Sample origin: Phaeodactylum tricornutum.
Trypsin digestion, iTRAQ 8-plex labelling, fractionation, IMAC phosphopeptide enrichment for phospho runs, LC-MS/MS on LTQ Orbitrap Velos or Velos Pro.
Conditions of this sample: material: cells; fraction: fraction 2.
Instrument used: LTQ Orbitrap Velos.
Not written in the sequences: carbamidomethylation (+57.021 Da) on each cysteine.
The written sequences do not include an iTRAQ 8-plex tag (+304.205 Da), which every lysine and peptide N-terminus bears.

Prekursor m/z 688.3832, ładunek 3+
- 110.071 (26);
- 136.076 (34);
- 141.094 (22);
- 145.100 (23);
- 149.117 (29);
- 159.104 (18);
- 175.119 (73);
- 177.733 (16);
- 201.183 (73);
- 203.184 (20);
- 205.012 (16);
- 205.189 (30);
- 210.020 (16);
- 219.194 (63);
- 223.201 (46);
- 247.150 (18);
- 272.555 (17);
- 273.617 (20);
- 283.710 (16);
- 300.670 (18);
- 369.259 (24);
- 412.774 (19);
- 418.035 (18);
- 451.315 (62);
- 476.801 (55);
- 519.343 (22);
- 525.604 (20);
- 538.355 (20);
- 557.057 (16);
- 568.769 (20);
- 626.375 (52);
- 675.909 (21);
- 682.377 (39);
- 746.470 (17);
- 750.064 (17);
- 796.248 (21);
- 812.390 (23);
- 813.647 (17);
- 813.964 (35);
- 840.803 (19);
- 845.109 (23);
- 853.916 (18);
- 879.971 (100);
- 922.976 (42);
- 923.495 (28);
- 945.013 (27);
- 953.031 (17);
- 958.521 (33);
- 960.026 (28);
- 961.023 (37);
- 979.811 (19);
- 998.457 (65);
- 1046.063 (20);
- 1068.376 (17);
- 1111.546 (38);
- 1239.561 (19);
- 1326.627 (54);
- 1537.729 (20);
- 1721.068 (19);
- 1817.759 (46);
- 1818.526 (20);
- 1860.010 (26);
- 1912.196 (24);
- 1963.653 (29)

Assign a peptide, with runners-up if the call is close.
KSQLGEVFEFDR
How sure: 99%

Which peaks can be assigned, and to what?
175.12 [y1+], 812.39 [y6+], 998.46 [y8+], 1111.55 [y9+], 1326.63 [y11+], 369.26 [b1++], 412.77 [b2++], 476.80 [b3++], 626.38 [b6++], 675.91 [b7++], 813.96 [b9++], 945.01 [b11++], 682.38 [prec-H2O+++]